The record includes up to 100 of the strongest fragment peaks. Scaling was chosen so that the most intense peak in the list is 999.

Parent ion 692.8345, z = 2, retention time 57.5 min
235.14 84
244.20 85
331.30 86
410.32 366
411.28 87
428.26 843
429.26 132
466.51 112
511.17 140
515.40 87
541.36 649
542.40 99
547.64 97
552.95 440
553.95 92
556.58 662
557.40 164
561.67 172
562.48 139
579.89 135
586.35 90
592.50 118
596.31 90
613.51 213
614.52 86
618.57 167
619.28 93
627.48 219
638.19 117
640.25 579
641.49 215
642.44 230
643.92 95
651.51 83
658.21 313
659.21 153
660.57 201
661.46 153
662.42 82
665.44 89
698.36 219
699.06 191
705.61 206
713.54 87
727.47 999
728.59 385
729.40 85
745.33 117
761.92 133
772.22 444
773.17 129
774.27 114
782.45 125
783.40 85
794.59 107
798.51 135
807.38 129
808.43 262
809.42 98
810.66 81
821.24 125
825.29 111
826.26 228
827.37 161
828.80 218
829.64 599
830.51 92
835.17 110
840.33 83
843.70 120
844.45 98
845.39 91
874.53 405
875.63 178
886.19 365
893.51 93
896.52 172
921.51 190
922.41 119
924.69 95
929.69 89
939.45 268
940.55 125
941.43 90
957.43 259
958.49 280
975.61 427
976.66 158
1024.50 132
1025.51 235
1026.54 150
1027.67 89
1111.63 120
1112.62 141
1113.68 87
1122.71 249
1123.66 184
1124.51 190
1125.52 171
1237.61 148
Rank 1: MMM[Oxidation]TFSVIPSPK (70%); M[Oxidation]MMTFSVIPSPK (20%)
Positional isomers that this scan does not fully resolve.
Ions assigned for the first candidate: y2 = 244.20; y3 = 331.30; y4 = 428.26; y5 = 541.36; y7 = 727.47; y8 = 874.53; y9 = 975.61; y10 = 1122.71; y11 2+ = 627.48; b4 = 511.17; b5 = 658.21; b6 = 745.33; b8 = 957.43; b8-H2O = 939.45; a2 = 235.14; b3 or y4-H2O = 410.32; b5-H2O or y6 = 640.25; y4 isotope = 429.26; y5 isotope = 542.40; b5 isotope = 659.21; y7 isotope = 728.59; y8 isotope = 875.63; b8-H2O isotope = 940.55; y9 isotope = 976.66; y10 isotope = 1123.66

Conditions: The biological material was derived from Euglena gracilis. Sample details: strain: Z1; medium: Hutner's medium; material: flagellar fraction. The sample was digested using trypsin. Acquired on LTQ Orbitrap Velos with CID. Low-resolution MS/MS; allow 0.5 m/z on fragment masses.